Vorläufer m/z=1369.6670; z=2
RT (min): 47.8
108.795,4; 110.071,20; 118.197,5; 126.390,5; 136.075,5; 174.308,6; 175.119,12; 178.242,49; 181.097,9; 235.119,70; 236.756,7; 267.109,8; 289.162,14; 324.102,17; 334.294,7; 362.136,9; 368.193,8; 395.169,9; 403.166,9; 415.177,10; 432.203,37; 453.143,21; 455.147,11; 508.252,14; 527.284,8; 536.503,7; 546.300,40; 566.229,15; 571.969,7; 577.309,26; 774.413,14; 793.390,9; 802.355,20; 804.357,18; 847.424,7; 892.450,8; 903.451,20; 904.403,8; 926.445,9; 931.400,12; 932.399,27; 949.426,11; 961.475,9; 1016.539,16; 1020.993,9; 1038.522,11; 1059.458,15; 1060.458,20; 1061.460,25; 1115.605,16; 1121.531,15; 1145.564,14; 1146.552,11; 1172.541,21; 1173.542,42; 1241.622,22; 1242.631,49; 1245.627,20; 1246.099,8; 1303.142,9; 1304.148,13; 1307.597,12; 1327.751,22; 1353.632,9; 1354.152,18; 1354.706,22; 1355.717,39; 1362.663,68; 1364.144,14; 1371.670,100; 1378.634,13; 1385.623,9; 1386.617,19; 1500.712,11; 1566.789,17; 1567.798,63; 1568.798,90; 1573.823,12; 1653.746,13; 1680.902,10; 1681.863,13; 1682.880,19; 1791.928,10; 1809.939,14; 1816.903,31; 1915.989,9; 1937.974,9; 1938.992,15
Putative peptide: YC(+57.02)ELVHEQLPDIPVGNILSEPC(+57.02)R
Confidence: near certain
Formula: C119H188N32O38S2; Mass error: -0.3 ppm; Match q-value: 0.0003; Order not shown by the fragments: Y1-C2, V5-H6, P10-D11, P13-V14, G15-E20, P21-C22
Peak assignments:
| m/z | ion |
|---|---|
| 432.203 | y3 |
| 1241.622 | y11 |
| 1354.706 | y12 |
| 453.143 | b3 |
| 1172.541 | b9 |
| 802.355 | b6 |
| 110.071 | imm(H) |
| 324.102 | b2 |
| 1566.789 | y14 |
| 566.229 | b4 |
| 1059.458 | b8 |
| 1145.564 | b20-NH3(2+) |
| 931.400 | b7 |
| 175.119 | y1 |
| 415.177 | y3-NH3 |
| 847.424 | b14(2+) |
| 136.075 | imm(Y) |

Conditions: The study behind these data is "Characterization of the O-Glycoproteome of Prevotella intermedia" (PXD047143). Sample: Prevotella intermedia ATCC 25611 = DSM 20706. Sample conditions: strain: ATCC 25611. Enzyme: trypsin. Mass spectrometer Orbitrap Fusion Lumos, fragmentation HCD.